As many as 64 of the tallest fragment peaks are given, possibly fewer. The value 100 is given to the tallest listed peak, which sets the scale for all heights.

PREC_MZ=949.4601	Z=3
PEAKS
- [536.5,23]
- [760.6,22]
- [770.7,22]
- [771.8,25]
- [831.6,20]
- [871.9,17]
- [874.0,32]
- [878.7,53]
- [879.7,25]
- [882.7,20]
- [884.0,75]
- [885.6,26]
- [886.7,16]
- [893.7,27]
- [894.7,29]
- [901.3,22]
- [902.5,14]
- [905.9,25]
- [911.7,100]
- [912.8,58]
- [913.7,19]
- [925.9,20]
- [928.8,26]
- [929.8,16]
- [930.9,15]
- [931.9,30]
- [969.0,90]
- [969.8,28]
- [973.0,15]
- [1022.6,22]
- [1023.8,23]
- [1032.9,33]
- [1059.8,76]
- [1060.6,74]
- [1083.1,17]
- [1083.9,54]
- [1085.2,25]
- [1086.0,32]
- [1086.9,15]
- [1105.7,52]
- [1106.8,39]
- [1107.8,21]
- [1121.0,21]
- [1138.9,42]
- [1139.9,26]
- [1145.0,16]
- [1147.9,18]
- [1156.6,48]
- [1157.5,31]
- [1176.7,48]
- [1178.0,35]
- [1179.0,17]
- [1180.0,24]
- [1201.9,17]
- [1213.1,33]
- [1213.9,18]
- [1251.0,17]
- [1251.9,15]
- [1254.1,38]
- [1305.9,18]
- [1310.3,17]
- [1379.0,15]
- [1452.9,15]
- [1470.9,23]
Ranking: {"GVAIGNGLTQPEIQYEAYGDYALEM[Oxidation]K": "99%"}
Chemical formula: C126H192N30O43S | Theoretical neutral mass: 2845.3480 Da
Fragment assignments: 536.5 = y4 | 770.7 = y6 | 885.6 = y7 | 1105.7 = y9 | 1176.7 = y10 | 1305.9 = y11 | 1032.9 = y17(2+) | 1083.1 = y18(2+) | 1310.3 = y23(2+) | 911.7 = b10 | 1251.0 = b13 | 1379.0 = b14 | 771.8 = b15(2+) | 871.9 = b17(2+) | 1121.0 = b21(2+) | 893.7 = b10-H2O | 894.7 = b10-NH3 | 886.7 = y7+i | 912.8 = b10+i | 1106.8 = y9+i | 1251.9 = b13+i

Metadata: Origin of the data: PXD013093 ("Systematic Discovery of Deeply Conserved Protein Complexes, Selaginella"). Sample source (organism): Selaginella moellendorffii. Protein digestion was performed with trypsin. MS/MS acquired on Orbitrap Fusion Lumos. Expect fragment mass errors of up to 0.5 m/z.